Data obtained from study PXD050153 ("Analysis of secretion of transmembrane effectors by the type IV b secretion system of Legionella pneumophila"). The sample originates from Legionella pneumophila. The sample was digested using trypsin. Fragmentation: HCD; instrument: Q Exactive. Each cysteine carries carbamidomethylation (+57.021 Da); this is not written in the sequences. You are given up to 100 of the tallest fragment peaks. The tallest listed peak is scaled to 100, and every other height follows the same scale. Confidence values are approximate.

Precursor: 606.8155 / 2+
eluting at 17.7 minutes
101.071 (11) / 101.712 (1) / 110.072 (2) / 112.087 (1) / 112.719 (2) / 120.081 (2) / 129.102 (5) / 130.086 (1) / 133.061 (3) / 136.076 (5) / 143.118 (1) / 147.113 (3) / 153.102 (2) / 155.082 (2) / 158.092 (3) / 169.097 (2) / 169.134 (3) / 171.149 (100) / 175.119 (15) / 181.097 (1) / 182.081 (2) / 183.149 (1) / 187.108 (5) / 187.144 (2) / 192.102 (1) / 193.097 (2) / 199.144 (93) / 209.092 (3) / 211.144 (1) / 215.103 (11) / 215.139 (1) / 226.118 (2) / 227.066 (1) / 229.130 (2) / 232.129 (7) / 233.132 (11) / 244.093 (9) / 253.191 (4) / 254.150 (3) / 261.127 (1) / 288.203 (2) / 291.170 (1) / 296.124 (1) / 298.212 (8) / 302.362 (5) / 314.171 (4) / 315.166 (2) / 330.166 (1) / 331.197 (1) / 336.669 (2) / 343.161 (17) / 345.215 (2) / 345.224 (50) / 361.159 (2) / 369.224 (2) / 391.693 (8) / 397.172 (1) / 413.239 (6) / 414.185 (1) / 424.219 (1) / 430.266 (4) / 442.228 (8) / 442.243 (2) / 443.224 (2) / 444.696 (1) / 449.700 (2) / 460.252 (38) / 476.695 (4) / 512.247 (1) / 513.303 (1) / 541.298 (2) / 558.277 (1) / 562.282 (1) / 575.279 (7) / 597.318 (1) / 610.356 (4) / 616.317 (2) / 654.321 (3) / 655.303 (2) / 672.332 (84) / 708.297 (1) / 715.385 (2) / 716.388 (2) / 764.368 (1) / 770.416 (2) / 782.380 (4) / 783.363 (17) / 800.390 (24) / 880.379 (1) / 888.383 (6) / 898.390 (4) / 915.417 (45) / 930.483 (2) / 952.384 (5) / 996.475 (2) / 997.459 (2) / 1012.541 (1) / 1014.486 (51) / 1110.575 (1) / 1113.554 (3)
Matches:
1) VVVDQPDN[+0.9840]GLR (0.99)
Mods: deamidation on N8
Chemical formula: C51H85N15O19
Monoisotopic mass: 1211.6146 Da
Intensity explained: 82%
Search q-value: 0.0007
Protein: HlyD family secretion protein (lpg0658, Q5ZXS3)
Location: 260-270
Precursor neutral mass: 1211.616 Da
What each peak is: [(101.071, "imm. Q"), (112.087, "imm. R-NH3"), (158.092, "y1-NH3"), (171.149, "a2"), (175.119, "y1"), (187.108, "internal VD-CO"), (199.144, "b2"), (215.103, "internal VD"), (226.118, "internal QP"), (244.093, "internal DQ"), (288.203, "y2"), (298.212, "b3"), (314.171, "internal VVD"), (336.669, "y6++"), (343.161, "internal VDQ"), (345.224, "y3"), (391.693, "y7-H2O++"), (413.239, "b4"), (442.228, "internal VVDQ"), (442.243, "y4-H2O"), (443.224, "y4-NH3"), (449.700, "y8-NH3++"), (460.252, "y4"), (513.303, "a5"), (541.298, "b5"), (575.279, "y5"), (654.321, "y6-H2O"), (655.303, "y6-NH3"), (672.332, "y6"), (782.380, "y7-H2O"), (783.363, "y7-NH3"), (800.390, "y7"), (898.390, "y8-NH3"), (915.417, "y8"), (996.475, "y9-H2O"), (997.459, "y9-NH3"), (1014.486, "y9"), (1113.554, "y10")]